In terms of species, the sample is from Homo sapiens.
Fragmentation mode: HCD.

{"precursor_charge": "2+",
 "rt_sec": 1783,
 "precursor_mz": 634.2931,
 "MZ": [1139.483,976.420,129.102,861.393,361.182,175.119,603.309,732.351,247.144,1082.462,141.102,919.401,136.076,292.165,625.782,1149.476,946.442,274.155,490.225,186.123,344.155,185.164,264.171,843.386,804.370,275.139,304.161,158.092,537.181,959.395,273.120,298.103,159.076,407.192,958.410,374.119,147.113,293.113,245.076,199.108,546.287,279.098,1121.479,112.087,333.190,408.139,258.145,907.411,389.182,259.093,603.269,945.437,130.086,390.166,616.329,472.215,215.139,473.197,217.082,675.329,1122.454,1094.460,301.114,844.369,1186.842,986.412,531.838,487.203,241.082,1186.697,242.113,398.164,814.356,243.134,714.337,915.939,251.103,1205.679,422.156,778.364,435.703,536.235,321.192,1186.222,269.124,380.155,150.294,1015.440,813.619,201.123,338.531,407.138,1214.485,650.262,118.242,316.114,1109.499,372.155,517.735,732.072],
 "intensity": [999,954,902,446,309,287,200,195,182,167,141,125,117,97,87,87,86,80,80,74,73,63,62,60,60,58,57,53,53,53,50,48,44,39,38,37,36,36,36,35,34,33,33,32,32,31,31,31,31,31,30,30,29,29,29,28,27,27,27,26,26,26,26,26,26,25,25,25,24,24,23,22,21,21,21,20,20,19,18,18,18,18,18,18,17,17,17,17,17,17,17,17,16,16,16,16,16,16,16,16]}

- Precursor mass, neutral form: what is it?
  By the relation M = (m/z − 1.00728) × 2, M is 1266.572 Da.

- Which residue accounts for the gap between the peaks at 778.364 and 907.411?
  Taking the difference yields 129.047, in agreement with glutamate (E), residue mass 129.043.

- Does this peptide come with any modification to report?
  No, none.

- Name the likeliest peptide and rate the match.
  - KYDEELEGER	secure, 99%

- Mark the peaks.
  175.119 (y1), 304.161 (y2), 361.182 (y3), 490.225 (y4), 603.309 (y5), 732.351 (y6), 861.393 (y7), 976.420 (y8), 1139.483 (y9), 292.165 (b2), 407.192 (b3), 536.235 (b4), 778.364 (b6), 907.411 (b7), 158.092 (y1-NH3), 344.155 (y3-NH3), 472.215 (y4-H2O), 473.197 (y4-NH3), 714.337 (y6-H2O), 843.386 (y7-H2O), 844.369 (y7-NH3), 958.410 (y8-H2O), 959.395 (y8-NH3), 1121.479 (y9-H2O), 1122.454 (y9-NH3), 274.155 (b2-H2O), 275.139 (b2-NH3), 389.182 (b3-H2O), 390.166 (b3-NH3), 264.171 (a2), 625.782 (precursor-NH3++), 215.139 (int EL-CO), 217.082 (int DE-CO), 241.082 (int EE-H2O), 243.134 (int EL), 245.076 (int DE), 251.103 (int YD-CO), 259.093 (int EE), 279.098 (int YD), 298.103 (int EGE-H2O), 316.114 (int EGE), 374.119 (int DEE), 408.139 (int YDE), 487.203 (int DEEL), 537.181 (int YDEE), 112.087 (immonium R-NH3), 136.076 (immonium Y)

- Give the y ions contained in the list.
  y1, y2, y3, y4, y5, y6, y7, y8 and y9.

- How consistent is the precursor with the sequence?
  The deviation from the calculated m/z of 634.2937 is -0.9 ppm.